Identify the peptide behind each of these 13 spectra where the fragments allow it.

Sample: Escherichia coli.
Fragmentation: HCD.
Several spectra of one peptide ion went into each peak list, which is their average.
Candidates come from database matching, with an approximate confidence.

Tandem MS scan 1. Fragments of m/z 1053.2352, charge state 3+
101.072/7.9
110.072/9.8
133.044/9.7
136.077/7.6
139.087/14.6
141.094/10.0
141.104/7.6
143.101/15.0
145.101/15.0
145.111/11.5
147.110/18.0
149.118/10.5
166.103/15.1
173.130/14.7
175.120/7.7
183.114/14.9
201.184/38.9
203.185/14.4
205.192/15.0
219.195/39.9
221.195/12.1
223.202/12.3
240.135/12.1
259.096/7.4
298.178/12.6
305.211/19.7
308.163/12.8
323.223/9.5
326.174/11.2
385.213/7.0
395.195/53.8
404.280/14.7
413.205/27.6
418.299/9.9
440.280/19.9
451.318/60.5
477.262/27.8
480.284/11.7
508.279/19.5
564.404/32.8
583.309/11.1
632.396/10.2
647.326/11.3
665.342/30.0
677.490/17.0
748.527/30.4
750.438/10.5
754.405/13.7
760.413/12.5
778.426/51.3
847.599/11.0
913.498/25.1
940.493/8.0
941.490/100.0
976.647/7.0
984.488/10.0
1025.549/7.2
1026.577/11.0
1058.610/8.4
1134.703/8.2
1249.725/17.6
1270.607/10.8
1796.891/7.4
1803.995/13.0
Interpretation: (itraq8)-Q(pyro)TISLGGC(cam)EIYTGQLN(deam)GTEVALLK(itraq8), probability 0.90
Molecular formula: C125[13C]14H229N33[15N]2O45S
Ions assigned: 451.32 -> y1; 564.40 -> y2; 748.53 -> y4; 305.21 -> whole tag; 1249.73 -> y9; 677.49 -> y3; 847.60 -> y5; 133.04 -> imm(C(cam)); 1134.70 -> y8; 101.07 -> imm(Q); 136.08 -> imm(Y); 976.65 -> y6

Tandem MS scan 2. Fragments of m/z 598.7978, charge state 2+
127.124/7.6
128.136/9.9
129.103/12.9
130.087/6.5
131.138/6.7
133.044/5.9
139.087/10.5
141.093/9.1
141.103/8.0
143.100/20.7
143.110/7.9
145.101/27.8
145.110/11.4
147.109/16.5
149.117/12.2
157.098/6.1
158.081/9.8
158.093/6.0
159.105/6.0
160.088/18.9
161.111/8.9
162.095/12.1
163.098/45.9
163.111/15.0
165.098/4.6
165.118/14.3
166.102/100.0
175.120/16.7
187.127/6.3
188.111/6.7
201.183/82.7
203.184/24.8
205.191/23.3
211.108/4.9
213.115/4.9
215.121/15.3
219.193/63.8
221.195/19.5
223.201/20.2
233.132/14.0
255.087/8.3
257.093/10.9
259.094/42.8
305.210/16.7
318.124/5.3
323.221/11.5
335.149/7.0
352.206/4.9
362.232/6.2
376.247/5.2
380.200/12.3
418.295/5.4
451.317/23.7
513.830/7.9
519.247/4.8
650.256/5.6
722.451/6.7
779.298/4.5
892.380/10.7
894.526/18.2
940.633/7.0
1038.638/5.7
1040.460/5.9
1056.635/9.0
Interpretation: (itraq8)-LEGEEC(cam)R, probability 0.90
Molecular formula: C41[13C]7H81N14[15N]O18S
Ions assigned: 175.12 -> y1; 305.21 -> whole tag; 335.15 -> y2; 158.09 -> y1-NH3; 133.04 -> imm(C(cam)); 650.26 -> y5; 418.30 -> b1; 318.12 -> y2-NH3; 779.30 -> y6

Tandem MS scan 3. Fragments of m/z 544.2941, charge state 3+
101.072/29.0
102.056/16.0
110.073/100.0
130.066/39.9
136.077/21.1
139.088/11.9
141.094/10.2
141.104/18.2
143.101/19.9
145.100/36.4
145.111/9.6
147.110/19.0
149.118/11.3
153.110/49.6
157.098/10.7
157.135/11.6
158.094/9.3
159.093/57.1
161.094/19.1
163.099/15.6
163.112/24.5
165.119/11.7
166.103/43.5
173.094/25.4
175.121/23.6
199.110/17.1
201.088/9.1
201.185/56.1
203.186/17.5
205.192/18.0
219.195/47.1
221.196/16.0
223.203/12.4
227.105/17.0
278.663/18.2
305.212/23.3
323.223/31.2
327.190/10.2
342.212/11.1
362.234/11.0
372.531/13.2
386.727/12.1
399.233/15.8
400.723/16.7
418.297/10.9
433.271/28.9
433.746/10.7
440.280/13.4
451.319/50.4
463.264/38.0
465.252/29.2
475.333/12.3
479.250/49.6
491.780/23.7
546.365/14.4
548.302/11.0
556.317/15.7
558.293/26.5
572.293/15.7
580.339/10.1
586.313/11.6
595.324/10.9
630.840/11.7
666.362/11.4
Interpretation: (itraq8)-QIHNC(cam)WLITAA, probability 0.99
Molecular formula: C66[13C]7H115N20[15N]O19S
Ions assigned: 110.07 -> imm(H); 159.09 -> imm(W); 479.25 -> b5²⁺; 101.07 -> imm(Q); 433.27 -> b1; 305.21 -> whole tag; 161.09 -> y2; 399.23 -> b4²⁺; 572.29 -> b6²⁺; 546.37 -> b2; 342.21 -> b3²⁺

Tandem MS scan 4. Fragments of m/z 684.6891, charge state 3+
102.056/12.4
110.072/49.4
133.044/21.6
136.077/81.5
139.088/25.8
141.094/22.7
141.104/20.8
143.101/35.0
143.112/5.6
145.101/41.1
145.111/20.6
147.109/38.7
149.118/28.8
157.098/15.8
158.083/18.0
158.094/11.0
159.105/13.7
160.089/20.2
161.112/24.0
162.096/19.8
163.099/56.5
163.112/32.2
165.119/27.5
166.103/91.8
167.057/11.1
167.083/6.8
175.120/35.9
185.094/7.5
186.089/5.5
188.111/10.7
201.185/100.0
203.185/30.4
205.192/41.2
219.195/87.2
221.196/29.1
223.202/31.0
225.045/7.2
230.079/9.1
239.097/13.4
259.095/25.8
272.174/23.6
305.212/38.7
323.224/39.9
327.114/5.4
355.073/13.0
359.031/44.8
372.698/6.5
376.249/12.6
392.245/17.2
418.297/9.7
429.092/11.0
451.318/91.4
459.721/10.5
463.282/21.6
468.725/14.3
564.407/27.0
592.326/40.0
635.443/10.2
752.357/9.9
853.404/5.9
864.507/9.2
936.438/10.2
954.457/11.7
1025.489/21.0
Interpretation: (itraq8)-SAEC(cam)TTAYNN(deam)ALK(itraq8), probability 0.55 or (itraq8)-SAEC(cam)TTAYN(deam)NALK(itraq8), probability 0.45
Ions assigned for the leading candidate: 451.32 -> y1; 136.08 -> imm(Y); 592.33 -> b3; 305.21 -> whole tag; 564.41 -> y2; 133.04 -> imm(C(cam)); 463.28 -> b2; 1025.49 -> b7; 392.25 -> b1; 102.06 -> imm(E); 954.46 -> b6; 635.44 -> y3; 936.44 -> b6-H2O; 752.36 -> b4; 864.51 -> y5; 853.40 -> b5

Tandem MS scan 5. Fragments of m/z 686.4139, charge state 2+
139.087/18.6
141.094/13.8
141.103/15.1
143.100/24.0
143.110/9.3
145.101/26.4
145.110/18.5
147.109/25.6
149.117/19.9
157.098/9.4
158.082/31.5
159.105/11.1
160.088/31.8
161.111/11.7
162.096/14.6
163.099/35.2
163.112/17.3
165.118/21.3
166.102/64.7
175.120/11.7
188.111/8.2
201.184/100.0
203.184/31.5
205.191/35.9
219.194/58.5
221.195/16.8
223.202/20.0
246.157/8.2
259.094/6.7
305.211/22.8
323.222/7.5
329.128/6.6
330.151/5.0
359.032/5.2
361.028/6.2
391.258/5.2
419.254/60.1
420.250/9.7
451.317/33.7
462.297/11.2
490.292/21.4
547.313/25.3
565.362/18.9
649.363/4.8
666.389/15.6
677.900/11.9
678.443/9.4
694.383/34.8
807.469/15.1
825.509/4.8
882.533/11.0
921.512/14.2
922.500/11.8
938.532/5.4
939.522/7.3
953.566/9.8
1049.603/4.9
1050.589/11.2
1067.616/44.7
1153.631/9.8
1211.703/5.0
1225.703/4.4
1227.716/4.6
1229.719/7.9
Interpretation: (itraq8)-NAGFINK(itraq8), probability 0.99
Molecular formula: C48[13C]14H102N16[15N]2O16
Ions assigned: 419.25 -> b1; 694.38 -> b4; 451.32 -> y1; 547.31 -> b3; 305.21 -> whole tag; 490.29 -> b2; 565.36 -> y2; 666.39 -> a4; 807.47 -> b5; 921.51 -> b6; 677.90 -> precursor-NH3²⁺; 462.30 -> a2; 882.53 -> y5; 953.57 -> y6; 678.44 -> y3; 391.26 -> a1; 825.51 -> y4

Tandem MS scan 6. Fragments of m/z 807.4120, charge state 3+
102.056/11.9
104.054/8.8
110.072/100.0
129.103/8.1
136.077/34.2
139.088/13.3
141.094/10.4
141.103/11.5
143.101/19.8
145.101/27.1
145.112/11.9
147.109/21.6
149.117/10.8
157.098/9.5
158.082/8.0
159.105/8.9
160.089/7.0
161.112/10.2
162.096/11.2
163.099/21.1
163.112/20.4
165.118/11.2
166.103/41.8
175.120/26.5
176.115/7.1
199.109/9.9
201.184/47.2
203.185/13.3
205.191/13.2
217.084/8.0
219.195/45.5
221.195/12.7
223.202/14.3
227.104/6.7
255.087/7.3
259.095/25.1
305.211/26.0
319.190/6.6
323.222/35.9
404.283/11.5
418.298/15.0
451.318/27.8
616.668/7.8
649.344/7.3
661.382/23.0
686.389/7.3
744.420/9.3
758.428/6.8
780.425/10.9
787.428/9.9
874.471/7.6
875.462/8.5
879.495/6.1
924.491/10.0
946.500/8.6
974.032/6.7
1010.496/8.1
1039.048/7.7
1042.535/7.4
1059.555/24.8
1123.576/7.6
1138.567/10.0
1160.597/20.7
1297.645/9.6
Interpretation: (itraq8)-M(ox)NELMALHTGQSLEQIER, probability 0.50 or (itraq8)-MNELM(ox)ALHTGQSLEQIER, probability 0.40
Ions assigned for the leading candidate: 110.07 -> imm(H); 175.12 -> y1; 305.21 -> whole tag; 1059.56 -> y9; 1160.60 -> y10; 102.06 -> imm(E); 787.43 -> y6; 1297.65 -> y11; 744.42 -> b4-CH4SO; 104.05 -> imm(M); 946.50 -> b6-CH4SO; 875.46 -> b5-CH4SO; 1010.50 -> b6; 1123.58 -> b7; 874.47 -> y7; 1042.54 -> y9-NH3; 649.34 -> y11²⁺

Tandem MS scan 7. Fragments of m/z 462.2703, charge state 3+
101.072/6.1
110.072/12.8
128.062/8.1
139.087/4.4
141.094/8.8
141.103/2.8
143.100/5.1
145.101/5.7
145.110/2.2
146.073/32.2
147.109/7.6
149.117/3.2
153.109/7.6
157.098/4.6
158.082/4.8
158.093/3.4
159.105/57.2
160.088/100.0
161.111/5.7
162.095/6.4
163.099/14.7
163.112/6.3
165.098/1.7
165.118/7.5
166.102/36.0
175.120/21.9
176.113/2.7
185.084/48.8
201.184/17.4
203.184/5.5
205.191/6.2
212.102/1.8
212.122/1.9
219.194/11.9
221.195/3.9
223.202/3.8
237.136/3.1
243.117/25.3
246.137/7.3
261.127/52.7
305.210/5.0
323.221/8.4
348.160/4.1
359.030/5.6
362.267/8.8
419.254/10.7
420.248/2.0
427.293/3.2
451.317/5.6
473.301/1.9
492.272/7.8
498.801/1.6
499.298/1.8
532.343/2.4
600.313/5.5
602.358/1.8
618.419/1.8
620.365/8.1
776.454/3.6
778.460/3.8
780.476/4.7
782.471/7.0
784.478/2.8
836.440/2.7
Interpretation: (itraq8)-NLPRPNVDR, probability 0.90
Molecular formula: C52[13C]7H101N20[15N]O17
Ions assigned: 175.12 -> y1; 419.25 -> b1; 600.31 -> y5; 305.21 -> whole tag; 158.09 -> y1-NH3; 836.44 -> y7-NH3; 532.34 -> b2; 499.30 -> b6²⁺+i; 498.80 -> b6²⁺

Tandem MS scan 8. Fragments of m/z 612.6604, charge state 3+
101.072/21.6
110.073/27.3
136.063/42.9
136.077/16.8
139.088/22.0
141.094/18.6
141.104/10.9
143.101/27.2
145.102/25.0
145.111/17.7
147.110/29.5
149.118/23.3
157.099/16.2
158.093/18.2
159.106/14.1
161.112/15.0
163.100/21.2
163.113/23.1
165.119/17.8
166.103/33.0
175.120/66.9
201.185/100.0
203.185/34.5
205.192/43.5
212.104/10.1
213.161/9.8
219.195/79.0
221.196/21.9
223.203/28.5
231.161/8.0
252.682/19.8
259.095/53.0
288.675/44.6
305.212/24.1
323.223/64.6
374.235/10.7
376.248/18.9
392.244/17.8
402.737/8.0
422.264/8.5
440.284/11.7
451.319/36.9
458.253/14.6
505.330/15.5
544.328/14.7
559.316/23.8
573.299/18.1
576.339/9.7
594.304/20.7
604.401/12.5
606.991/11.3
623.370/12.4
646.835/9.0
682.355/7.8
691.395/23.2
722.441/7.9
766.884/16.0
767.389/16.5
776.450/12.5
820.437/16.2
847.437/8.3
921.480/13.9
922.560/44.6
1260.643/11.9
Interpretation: (itraq8)-RDPNQTEFAQAVR, probability 0.99
Molecular formula: C71[13C]7H126N25[15N]O25
Ions assigned: 175.12 -> y1; 288.68 -> b2²⁺; 305.21 -> whole tag; 559.32 -> b2-NH3; 691.40 -> y6; 101.07 -> imm(Q); 158.09 -> y1-NH3; 573.30 -> b7²⁺; 820.44 -> y7; 544.33 -> y5; 458.25 -> b5²⁺; 921.48 -> y8; 1260.64 -> y11; 606.99 -> precursor-NH3³⁺; 576.34 -> b2; 646.84 -> b8²⁺; 231.16 -> b1²⁺; 682.36 -> b9²⁺

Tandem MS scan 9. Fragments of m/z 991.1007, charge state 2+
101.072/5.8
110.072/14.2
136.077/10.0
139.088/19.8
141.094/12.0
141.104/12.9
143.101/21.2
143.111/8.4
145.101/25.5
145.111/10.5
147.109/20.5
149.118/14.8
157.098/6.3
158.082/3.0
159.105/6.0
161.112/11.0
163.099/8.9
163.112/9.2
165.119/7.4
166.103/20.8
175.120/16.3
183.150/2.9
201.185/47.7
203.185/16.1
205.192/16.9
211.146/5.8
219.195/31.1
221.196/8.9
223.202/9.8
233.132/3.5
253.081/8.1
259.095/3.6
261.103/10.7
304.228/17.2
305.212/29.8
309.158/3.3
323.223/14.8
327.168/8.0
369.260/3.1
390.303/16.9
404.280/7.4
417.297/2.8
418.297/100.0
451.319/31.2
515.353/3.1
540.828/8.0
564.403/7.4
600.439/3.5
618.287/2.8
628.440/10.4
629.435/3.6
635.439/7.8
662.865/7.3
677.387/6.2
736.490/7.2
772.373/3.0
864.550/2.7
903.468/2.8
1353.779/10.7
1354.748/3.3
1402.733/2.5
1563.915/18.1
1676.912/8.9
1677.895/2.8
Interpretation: (itraq8)-LPLPTQYQTAIK(itraq8), probability 0.99
Molecular formula: C78[13C]14H153N21[15N]2O24
Ions assigned: 418.30 -> b1; 451.32 -> y1; 305.21 -> whole tag; 1563.92 -> y11; 390.30 -> a1; 1353.78 -> y9; 628.44 -> b3; 136.08 -> imm(Y); 327.17 -> internal PTQ; 635.44 -> y3; 564.40 -> y2; 736.49 -> y4; 677.39 -> y9²⁺; 101.07 -> imm(Q); 629.44 -> b3+i; 600.44 -> a3; 309.16 -> internal PTQ-H2O; 515.35 -> b2; 618.29 -> internal PTQYQ; 864.55 -> y5

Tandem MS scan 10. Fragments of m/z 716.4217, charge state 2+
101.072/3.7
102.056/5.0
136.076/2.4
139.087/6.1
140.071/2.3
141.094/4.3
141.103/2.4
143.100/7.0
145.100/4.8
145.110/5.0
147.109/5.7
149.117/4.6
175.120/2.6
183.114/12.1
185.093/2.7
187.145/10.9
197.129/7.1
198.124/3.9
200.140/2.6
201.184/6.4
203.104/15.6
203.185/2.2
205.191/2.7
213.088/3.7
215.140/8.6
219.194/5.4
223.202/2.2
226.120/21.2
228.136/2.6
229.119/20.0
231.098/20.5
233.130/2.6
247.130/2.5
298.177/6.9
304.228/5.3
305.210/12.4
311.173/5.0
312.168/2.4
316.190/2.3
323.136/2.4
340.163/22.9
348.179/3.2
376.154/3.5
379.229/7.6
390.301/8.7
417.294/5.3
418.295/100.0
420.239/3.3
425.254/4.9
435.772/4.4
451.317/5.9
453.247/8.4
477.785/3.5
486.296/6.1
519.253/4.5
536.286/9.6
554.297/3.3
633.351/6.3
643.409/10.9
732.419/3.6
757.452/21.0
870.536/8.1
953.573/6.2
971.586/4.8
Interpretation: (itraq8)-LPQNITLTEV, probability 0.99
Molecular formula: C57[13C]7H110N15[15N]O20
Ions assigned: 418.30 -> b1; 340.16 -> internal PQN; 757.45 -> b4; 229.12 -> y2-H2O; 305.21 -> whole tag; 643.41 -> b3; 390.30 -> a1; 453.25 -> internal PQNI; 870.54 -> b5; 298.18 -> internal TLT-H2O; 953.57 -> b6-H2O; 102.06 -> imm(E); 971.59 -> b6; 101.07 -> imm(Q); 554.30 -> internal PQNIT; 348.18 -> y3; 247.13 -> y2; 316.19 -> internal TLT

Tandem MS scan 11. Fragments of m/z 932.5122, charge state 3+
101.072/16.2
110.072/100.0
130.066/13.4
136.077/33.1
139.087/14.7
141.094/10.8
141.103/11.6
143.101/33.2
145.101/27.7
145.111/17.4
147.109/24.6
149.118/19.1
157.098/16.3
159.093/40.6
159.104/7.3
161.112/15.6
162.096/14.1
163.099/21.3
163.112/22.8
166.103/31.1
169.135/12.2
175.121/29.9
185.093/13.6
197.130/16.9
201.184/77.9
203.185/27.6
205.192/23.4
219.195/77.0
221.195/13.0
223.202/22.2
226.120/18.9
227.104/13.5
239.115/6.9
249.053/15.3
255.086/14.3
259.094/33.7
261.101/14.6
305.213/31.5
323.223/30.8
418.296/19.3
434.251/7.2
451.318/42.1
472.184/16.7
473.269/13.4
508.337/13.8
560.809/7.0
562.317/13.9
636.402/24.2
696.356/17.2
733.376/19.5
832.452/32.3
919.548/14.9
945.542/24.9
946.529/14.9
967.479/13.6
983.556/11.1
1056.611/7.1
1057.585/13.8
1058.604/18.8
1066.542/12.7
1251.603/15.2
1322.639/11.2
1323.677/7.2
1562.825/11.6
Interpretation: (itraq8)-QEGNVILFIDELHTM(ox)VGAGK(itraq8), probability 0.99
Molecular formula: C110[13C]14H203N31[15N]2O37S
Ions assigned: 110.07 -> imm(H); 451.32 -> y1; 832.45 -> b5; 305.21 -> whole tag; 945.54 -> b6; 636.40 -> y4; 733.38 -> b4; 1058.60 -> b7; 101.07 -> imm(Q); 919.55 -> y7-CH4SO; 562.32 -> b2; 508.34 -> y2; 1562.83 -> b11; 983.56 -> y7; 1056.61 -> y8-CH4SO; 560.81 -> y8²⁺

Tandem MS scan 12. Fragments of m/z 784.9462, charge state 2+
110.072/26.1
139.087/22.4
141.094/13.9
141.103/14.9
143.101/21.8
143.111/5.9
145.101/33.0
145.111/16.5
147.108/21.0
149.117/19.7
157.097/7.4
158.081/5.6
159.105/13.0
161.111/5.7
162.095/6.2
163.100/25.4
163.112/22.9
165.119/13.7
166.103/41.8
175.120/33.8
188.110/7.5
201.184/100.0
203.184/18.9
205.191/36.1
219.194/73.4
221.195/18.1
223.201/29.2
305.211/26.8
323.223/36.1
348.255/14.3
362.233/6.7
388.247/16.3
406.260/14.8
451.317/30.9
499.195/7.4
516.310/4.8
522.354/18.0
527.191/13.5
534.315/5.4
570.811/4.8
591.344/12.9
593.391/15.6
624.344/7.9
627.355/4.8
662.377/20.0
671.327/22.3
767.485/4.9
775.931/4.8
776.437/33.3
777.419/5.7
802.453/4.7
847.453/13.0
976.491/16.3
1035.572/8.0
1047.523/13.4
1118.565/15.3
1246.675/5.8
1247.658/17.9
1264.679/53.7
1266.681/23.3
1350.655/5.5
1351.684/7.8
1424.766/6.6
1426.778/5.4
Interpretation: (itraq8)-TQGANAEAAK(itraq8), probability 0.99
Molecular formula: C52[13C]14H113N19[15N]2O22
Ions assigned: 451.32 -> y1; 305.21 -> whole tag; 662.38 -> b4; 522.35 -> y2; 976.49 -> b7; 593.39 -> y3; 1118.57 -> b9; 406.26 -> b1; 1047.52 -> b8; 847.45 -> b6; 591.34 -> b3; 1035.57 -> y8; 534.32 -> b2; 775.93 -> precursor-H2O²⁺; 516.31 -> b2-H2O

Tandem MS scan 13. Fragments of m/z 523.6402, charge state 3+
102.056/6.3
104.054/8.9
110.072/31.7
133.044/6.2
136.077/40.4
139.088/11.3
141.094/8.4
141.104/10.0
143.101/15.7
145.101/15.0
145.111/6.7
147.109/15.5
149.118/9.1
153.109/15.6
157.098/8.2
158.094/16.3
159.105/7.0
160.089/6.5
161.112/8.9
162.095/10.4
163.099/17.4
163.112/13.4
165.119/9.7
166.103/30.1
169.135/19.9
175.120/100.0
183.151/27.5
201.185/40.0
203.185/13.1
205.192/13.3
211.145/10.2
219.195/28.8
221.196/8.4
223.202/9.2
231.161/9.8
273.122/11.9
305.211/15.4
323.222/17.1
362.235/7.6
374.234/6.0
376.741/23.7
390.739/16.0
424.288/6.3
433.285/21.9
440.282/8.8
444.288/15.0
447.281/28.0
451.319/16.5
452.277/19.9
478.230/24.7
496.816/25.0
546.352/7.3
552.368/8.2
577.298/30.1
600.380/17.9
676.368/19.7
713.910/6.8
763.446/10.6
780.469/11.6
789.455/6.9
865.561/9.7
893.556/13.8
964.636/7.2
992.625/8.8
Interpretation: (itraq8)-RVGYLVVSTDR, probability 0.99
Molecular formula: C62[13C]7H117N20[15N]O20
Ions assigned: 175.12 -> y1; 136.08 -> imm(Y); 577.30 -> y5; 447.28 -> b5²⁺; 496.82 -> b6²⁺; 478.23 -> y4; 676.37 -> y6; 600.38 -> b3-NH3; 158.09 -> y1-NH3; 390.74 -> b4²⁺; 305.21 -> whole tag; 893.56 -> b5; 273.12 -> y2-NH3; 780.47 -> b4; 763.45 -> b4-NH3; 231.16 -> b1²⁺; 865.56 -> a5; 992.63 -> b6; 546.35 -> b7²⁺; 964.64 -> a6; 789.46 -> y7